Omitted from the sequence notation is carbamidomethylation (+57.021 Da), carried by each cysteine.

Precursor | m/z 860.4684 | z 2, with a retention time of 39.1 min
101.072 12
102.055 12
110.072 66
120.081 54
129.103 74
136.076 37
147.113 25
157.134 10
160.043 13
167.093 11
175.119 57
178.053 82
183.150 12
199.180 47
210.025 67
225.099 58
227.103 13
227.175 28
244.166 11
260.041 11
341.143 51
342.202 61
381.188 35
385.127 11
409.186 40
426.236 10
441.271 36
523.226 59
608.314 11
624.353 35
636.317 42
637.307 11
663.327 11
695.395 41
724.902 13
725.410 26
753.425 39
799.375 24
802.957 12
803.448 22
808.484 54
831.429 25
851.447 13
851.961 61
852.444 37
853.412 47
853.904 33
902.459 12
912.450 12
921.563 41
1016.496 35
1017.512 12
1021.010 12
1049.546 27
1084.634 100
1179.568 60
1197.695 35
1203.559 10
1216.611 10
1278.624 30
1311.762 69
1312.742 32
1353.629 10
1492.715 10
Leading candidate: DVGHNIYILAHQLAR
Confidence: near certain
Formula: C77H122N24O21; Calculated monoisotopic mass: 1718.9216 Da; Share of listed intensity explained: 48%; From protein: Inositol 1,4,5-trisphosphate-gated calcium channel ITPR2 (ITPR2, Q14571); Protein positions: 2103-2117; Organism: Homo sapiens
Peak assignments: 175.12: y1 | 624.35: y5 | 695.40: y6 | 808.48: y7 | 921.56: y8 | 1084.63: y9 | 1197.70: y10 | 1311.76: y11 | 724.90: y12 2+ | 753.43: y13 2+ | 802.96: y14 2+ | 409.19: b4 | 523.23: b5 | 636.32: b6 | 799.38: b7 | 912.45: b8 | 1216.61: b11-NH3 | 608.31: b11-H2O 2+ | 381.19: a4 | 851.45: parent-H2O 2+ | 851.96: parent-NH3 2+ | 199.18: internal IL-CO | 227.18: internal IL | 101.07: imm Q | 110.07: imm H | 136.08: imm Y

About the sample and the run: Sampled organism(s): Homo sapiens. Digest: trypsin. The method of fragmentation was HCD.